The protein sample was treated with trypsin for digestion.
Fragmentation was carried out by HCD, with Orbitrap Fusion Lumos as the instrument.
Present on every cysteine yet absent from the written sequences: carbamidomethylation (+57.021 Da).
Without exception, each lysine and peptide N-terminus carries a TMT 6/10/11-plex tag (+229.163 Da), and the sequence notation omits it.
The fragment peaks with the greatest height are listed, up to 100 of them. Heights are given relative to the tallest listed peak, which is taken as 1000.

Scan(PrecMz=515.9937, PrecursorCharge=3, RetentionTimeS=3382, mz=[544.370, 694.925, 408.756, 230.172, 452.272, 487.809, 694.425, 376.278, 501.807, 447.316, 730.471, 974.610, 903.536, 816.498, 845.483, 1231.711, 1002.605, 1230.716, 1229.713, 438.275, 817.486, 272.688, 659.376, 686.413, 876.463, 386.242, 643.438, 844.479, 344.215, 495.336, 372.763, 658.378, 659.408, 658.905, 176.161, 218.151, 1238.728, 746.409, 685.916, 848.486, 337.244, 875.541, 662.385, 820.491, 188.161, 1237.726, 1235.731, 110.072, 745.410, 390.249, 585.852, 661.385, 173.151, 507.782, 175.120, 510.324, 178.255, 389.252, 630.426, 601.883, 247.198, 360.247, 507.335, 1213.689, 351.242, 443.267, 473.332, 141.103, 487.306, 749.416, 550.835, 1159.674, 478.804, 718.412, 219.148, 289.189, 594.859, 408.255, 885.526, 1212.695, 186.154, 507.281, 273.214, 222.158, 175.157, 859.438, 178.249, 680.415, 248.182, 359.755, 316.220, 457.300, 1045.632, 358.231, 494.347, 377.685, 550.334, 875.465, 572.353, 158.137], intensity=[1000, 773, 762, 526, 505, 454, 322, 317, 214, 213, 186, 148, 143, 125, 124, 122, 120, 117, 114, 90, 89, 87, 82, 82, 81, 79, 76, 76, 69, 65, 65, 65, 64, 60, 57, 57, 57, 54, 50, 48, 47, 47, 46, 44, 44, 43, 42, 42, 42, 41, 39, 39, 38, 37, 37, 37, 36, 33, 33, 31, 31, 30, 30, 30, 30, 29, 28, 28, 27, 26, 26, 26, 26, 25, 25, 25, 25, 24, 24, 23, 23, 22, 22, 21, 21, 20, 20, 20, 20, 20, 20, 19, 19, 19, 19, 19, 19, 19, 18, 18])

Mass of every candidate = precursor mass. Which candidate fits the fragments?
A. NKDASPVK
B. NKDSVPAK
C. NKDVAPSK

It is B, NKDSVPAK. Count of matched b and y ions: 9 for A, 17 for B and 9 for C.

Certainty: very strong, 99%
Peak assignments: tag ion 230.172, y3^2 272.688, a1 316.220, b1 344.215, b2^2 351.242, y1 376.278, b3^2 408.756, b4-H2O^2 443.267, y2 447.316, b4^2 452.272, b5^2 501.807, y3 544.370, b6^2 550.334, b6^2 13C 550.835, b7^2 585.852, y7^2 601.883, y4 643.438, y5 730.471, b3 816.498, a4 875.541, b4-H2O 885.526, b4 903.536, a5 974.610, b5 1002.605